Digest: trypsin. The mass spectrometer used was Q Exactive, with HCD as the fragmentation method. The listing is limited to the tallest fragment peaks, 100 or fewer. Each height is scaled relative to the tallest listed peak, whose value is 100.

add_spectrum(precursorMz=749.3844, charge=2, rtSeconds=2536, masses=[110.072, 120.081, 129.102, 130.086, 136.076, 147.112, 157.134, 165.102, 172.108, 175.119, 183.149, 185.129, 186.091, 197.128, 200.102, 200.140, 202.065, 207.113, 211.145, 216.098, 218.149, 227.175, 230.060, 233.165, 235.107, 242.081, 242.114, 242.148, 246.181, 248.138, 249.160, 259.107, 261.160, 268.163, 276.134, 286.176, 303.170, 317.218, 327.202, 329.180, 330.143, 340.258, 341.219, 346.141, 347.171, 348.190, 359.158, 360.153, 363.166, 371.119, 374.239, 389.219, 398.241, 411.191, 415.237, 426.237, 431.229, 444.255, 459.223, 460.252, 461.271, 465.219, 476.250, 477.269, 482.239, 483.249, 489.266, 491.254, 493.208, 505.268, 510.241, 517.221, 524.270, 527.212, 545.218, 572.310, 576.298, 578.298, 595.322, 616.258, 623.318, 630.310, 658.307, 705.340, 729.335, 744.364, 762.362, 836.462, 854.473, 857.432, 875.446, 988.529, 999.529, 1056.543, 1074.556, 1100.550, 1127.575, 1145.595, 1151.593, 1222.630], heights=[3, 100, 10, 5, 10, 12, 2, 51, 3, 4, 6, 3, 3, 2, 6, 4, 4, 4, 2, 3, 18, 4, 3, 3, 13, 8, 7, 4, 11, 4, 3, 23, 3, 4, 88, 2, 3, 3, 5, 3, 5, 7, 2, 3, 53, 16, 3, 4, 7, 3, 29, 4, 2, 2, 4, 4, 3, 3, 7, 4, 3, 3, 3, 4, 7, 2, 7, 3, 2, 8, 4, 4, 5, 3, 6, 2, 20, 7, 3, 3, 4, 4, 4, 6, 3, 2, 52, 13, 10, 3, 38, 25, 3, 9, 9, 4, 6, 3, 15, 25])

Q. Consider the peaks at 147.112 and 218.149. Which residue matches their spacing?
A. The spacing of 71.037 matches alanine (A), whose residue mass is 71.037.

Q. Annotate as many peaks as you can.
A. 147.112 y1, 218.149 y2, 317.218 y3, 374.239 y4, 489.266 y5, 576.298 y6, 705.340 y7, 762.362 y8, 875.446 y9, 988.529 y10, 1151.593 y11, 1222.630 y12, 276.134 b2, 347.171 b3, 623.318 b5, 129.102 y1-18, 130.086 y1-17, 200.140 y2-18, 857.432 y9-18, 259.107 b2-17, 330.143 b3-17, 493.208 b4-17, 248.138 a2, 595.322 a5, 172.108 int(QA-28), 200.102 int(QA), 207.113 int(AY-28), 227.175 int(LL), 235.107 int(AY), 348.190 int(AYL), 359.158 int(SDGV), 363.166 int(QAY), 476.250 int(QAYL), 120.081 Imm-F, 136.076 Imm-Y

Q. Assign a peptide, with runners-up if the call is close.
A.
1. FQAYLLGESDGVAK: 99%

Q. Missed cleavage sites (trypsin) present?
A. None.

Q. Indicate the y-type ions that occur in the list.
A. y1, y2, y3, y4, y5, y6, y7, y8, y9, y10, y11 and y12.

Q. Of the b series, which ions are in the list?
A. b2, b3 and b5.